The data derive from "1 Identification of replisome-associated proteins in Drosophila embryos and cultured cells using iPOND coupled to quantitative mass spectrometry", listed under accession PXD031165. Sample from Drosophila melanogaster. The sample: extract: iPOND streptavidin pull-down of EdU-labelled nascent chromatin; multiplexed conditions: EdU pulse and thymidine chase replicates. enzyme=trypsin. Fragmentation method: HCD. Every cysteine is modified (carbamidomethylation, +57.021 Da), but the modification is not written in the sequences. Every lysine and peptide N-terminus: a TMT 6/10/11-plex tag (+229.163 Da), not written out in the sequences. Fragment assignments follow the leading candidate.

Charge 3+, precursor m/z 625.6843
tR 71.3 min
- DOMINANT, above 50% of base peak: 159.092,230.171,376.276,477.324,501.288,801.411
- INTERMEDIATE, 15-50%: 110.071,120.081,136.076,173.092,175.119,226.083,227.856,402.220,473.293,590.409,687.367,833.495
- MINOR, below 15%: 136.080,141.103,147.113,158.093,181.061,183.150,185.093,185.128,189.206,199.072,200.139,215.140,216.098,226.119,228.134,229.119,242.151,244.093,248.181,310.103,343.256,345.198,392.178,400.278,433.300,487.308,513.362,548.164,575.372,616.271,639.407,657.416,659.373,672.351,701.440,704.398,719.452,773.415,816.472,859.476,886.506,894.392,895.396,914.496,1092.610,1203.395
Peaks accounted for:
376.28 → y1
477.32 → y2
590.41 → y3
719.45 → y4
833.50 → y5
345.20 → b1
402.22 → b2
501.29 → b3
687.37 → b4
801.41 → b5
914.50 → b6
701.44 → y4-H2O
816.47 → y5-NH3
473.29 → a3
659.37 → a4
773.42 → a5
886.51 → a6
200.14 → int NL-CO
215.14 → int IT
216.10 → int NE-CO
226.08 → int NE-H2O
228.13 → int NL
242.15 → int LQ
244.09 → int NE
159.09 → Imm-W
230.17 → whole tag
Possible peptides:
  DGVWNLQNEITK 0.99
Calculated mass: 1874.0304 Da | Error: +0.4 ppm | Intensity explained: 68% | Backbone bonds with an ion: 11 of 11 | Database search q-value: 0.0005 | Species: Drosophila melanogaster | Observed mass: 1874.031 Da